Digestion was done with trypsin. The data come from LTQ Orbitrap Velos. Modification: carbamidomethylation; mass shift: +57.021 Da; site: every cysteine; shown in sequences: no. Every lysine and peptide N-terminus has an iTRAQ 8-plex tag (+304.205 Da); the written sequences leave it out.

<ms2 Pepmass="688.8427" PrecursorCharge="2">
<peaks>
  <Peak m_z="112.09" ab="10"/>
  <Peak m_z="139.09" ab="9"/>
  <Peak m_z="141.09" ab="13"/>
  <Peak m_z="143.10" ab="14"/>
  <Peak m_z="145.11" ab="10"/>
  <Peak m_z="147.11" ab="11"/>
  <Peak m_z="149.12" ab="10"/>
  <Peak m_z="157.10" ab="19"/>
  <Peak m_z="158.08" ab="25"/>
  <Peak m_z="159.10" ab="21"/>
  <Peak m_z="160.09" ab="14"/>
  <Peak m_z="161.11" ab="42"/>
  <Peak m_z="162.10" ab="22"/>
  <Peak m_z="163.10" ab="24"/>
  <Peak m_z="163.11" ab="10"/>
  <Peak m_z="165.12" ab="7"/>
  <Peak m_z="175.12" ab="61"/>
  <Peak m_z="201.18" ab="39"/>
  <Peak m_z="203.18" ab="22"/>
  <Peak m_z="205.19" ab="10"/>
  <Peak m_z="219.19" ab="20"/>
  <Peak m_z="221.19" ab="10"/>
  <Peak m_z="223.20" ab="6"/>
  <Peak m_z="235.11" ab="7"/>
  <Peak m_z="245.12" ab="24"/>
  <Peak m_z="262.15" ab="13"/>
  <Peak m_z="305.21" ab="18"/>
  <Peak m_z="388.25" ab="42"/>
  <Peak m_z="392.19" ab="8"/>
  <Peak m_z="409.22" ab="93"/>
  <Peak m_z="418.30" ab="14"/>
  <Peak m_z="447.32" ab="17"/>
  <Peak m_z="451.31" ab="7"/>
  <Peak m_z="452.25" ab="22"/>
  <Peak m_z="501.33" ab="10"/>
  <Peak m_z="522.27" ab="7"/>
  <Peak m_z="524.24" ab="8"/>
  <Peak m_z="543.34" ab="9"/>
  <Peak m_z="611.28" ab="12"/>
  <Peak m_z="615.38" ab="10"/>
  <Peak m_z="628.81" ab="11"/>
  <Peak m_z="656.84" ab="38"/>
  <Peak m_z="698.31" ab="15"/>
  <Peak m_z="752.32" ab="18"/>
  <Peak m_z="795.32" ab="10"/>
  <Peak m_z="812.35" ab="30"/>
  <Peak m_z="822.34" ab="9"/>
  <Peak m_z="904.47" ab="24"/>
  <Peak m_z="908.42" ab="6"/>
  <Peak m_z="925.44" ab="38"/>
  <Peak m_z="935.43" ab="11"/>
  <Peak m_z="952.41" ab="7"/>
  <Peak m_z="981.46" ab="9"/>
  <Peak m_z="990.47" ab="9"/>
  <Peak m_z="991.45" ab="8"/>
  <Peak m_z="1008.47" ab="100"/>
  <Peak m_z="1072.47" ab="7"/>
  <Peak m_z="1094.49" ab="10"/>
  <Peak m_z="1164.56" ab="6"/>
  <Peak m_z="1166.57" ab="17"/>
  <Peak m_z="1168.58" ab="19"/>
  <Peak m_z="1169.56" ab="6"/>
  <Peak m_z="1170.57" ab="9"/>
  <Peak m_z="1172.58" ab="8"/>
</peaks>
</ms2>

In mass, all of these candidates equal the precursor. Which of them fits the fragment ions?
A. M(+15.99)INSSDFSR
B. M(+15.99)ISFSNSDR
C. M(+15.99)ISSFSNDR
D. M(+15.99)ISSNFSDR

A.

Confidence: high, 99%
Peak annotations: 112.09 -> imm(R-NH3), 175.12 -> y1, 245.12 -> y2-NH3, 262.15 -> y2, 392.19 -> y3-NH3, 409.22 -> y3, 452.25 -> b1, 501.33 -> b2-CH4SO, 524.24 -> y4, 611.28 -> y5, 615.38 -> b3-CH4SO, 656.84 -> precursor-CH4SO²⁺, 698.31 -> y6, 795.32 -> y7-NH3, 812.35 -> y7, 904.47 -> b6-CH4SO, 908.42 -> y8-NH3, 925.44 -> y8